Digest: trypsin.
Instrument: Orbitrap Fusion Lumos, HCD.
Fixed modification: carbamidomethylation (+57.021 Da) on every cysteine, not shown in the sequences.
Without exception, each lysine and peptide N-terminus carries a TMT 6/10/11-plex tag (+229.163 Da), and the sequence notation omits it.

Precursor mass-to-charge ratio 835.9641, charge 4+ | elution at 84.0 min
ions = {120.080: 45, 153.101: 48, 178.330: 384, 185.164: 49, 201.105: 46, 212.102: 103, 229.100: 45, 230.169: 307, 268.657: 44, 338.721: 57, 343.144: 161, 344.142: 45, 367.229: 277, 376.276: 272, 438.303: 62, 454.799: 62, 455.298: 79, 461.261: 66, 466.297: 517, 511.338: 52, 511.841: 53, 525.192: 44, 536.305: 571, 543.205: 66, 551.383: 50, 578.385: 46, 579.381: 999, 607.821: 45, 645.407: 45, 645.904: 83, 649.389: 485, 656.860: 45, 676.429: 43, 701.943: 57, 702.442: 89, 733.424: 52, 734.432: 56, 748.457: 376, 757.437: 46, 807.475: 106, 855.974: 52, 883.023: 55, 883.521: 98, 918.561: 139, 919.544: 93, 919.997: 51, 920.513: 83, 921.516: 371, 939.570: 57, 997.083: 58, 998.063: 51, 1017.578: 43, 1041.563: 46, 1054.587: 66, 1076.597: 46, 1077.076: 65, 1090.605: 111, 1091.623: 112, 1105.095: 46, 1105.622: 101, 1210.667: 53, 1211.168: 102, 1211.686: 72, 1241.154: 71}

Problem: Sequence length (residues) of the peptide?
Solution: 24 residues long.

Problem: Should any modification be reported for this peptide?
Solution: None to report.

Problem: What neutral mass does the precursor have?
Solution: Evaluating 4 × (m/z − 1.00728) gives 3339.827 Da.

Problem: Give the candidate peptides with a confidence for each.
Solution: HVIPMNPNTDDLFKAVGDGIVLCK
How sure: confident

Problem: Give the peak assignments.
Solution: F immonium (120.08); int(PM-CO) (201.11); int(NP) (212.10); int(PM) (229.10); tag ion (230.17); y2^2 (268.66); b4^2 (338.72); int(PMN) (343.14); int(DDL) (344.14); b1 (367.23); y1 (376.28); a2 (438.30); b6^2 (461.26); b2 (466.30); y2 (536.31); int(PNTDD) (543.21); a3 (551.38); b3 (579.38); y3 (649.39); b4 (676.43); y4 (748.46); b5 (807.48); y12^2 (883.02); y12^2 M+1 (883.52); y6 (918.56); b6 (921.52); y13^2 (939.57); y14^2 (997.08); y15^2 (1054.59); y8 (1090.61); y18^2 (1210.67); y18^2 M+1 (1211.17)

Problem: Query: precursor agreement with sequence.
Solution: The computed m/z is 835.9646; the error is therefore -0.6 ppm.

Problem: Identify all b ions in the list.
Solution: b1, b2, b3, b4, b5 and b6.

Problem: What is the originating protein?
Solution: Plastin-3 (PLS3, P13797), residues 145 to 168.